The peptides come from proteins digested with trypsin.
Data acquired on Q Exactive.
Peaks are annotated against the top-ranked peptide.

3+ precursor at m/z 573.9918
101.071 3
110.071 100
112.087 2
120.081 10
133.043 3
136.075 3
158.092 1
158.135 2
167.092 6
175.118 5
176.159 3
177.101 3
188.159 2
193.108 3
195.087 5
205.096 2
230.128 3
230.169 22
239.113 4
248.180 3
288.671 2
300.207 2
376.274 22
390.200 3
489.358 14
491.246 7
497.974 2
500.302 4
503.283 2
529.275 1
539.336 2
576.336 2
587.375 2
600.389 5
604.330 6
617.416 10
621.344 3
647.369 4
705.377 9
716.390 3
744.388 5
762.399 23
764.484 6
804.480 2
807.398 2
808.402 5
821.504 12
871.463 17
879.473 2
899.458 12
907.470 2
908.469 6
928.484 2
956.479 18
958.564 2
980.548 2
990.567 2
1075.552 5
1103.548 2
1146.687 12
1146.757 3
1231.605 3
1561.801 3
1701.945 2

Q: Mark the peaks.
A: 101.071 [Imm-Q], 110.071 [Imm-H], 120.081 [Imm-F], 133.043 [Imm-C(cam)], 167.092 [int. GH-CO], 177.101 [int. GF-CO], 195.087 [int. GH], 205.096 [int. GF], 230.169 [tag ion], 376.274 [y1+], 390.200 [b1+], 489.358 [y2+], 491.246 [b2+], 576.336 [a3+], 600.389 [y3-NH3+], 604.330 [b3+], 617.416 [y3+], 705.377 [b4+], 744.388 [b5-H2O+], 762.399 [b5+], 764.484 [y4+], 804.480 [y5-NH3+], 821.504 [y5+], 871.463 [a6+], 899.458 [b6+], 928.484 [a7+], 956.479 [b7+], 958.564 [y6+], 1075.552 [a8+], 1103.548 [b8+], 1231.605 [b9+]

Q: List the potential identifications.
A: (tmt)-C(cam)TITGHGFQIK(tmt) (almost certain)

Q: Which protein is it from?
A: Uncharacterized protein (NEMVEDRAFT_v1g214879, A7SNB0), residues 33 to 43.